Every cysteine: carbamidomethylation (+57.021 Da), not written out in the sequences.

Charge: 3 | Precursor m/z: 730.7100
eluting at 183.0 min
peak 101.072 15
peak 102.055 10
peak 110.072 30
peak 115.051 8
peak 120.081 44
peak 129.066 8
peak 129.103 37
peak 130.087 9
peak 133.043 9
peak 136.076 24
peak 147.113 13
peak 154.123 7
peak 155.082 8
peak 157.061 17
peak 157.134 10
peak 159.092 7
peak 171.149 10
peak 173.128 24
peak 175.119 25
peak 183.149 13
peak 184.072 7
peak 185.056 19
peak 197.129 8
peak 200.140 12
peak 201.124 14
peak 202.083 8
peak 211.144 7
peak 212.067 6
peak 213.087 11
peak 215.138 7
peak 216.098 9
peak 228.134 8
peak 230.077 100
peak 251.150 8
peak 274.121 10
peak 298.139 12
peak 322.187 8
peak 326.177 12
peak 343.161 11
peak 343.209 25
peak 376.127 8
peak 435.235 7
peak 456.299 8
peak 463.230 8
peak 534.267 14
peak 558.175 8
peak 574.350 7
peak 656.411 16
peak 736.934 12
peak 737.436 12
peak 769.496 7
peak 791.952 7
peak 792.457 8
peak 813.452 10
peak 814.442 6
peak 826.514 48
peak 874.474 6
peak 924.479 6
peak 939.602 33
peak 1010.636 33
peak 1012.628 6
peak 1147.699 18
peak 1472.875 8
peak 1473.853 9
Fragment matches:
| m/z | ion |
|---|---|
| 175.119 | y1 +R |
| 343.209 | y3 +PA |
| 456.299 | y4 +I |
| 656.411 | y6 +SI |
| 769.496 | y7 +L |
| 826.514 | y8 +G |
| 939.602 | y9 +I |
| 1010.636 | y10 +A |
| 1147.699 | y11 +H |
| 574.350 | y11²⁺ |
| 1472.875 | y14 +PDL |
| 736.934 | y14²⁺ |
| 230.077 | b2 +NN[Deamidated] |
| 343.161 | b3 +I |
| 924.479 | b17²⁺ |
| 791.952 | y15-H2O²⁺ |
| 792.457 | y15-NH3²⁺ |
| 212.067 | b2-H2O |
| 202.083 | a2 |
| 173.128 | internal-LS-CO |
| 183.149 | internal-IP-CO |
| 201.124 | internal-LS |
| 211.144 | internal-IP |
| 213.087 | internal-PD |
| 216.098 | internal-SQ |
| 251.150 | internal-LH |
| 274.121 | internal-IC |
| 322.187 | internal-LHA |
| 376.127 | internal-CSQ |
| 463.230 | internal-PDLH |
| 534.267 | internal-PDLHA |
| 101.072 | immonium Q |
| 110.072 | immonium H |
| 133.043 | immonium C(cam) |
| 737.436 | y14²⁺ iso1 |
Proposed peptide: NN[Deamidated]ICSQPDLHAIGLSIIPAR
Certainty: 65%
Alternative assignments: N[Deamidated]NICSQPDLHAIGLSIIPAR, 25%
The fragments leave the site open.
From protein: DNA repair protein complementing XP-C cells (XPC, Q01831); Residues: 221-240; Precursor neutral mass: 2189.108 Da

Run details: Biological source: Homo sapiens. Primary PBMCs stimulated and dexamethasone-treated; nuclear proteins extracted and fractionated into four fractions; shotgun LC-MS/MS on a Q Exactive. The sample: material: peripheral blood mononuclear cells; treatment: inflammatory stimulation plus dexamethasone; extract: nuclear proteins; method: Q Exactive LC-MS/MS. Cleaved with trypsin. Precursors were fragmented using HCD.